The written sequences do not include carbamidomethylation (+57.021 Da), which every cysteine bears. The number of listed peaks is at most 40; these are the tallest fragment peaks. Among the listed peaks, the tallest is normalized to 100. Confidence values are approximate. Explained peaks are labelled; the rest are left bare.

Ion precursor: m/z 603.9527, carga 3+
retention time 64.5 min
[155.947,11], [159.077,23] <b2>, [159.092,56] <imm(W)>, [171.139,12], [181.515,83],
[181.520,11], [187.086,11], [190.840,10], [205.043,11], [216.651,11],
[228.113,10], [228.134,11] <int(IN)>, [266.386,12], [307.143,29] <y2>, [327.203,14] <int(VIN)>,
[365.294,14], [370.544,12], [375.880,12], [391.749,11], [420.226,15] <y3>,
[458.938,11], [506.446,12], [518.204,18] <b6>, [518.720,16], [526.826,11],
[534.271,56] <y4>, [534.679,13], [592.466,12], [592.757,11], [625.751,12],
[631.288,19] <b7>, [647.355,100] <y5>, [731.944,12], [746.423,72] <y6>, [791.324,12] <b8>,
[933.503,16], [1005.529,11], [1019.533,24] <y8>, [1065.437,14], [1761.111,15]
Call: SAACAGLCSWVINICK
Estimated confidence: 0.99
Runners-up: -
Mods: only the fixed ones | Elemental formula: C76H124N22O23S3 | Calculated monoisotopic mass: 1808.8372 Da | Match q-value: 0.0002

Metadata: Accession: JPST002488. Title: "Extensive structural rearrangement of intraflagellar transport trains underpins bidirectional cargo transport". The sample originates from Chlamydomonas reinhardtii. Sample details: strain: CC-4422 (dhc1b-3, mt+); genotype: dhc1b-3 temperature-sensitive dynein-2 heavy chain mutant; material: cilia; treatment: 34 °C for 10 hours, in situ DSSO cross-linking; medium: Tris-acetate-phosphate (TAP); extract: DSSO cross-linked peptides, size exclusion chromatography fraction; fraction: SEC C4. The digestion used trypsin. Acquisition instrument: Orbitrap Eclipse.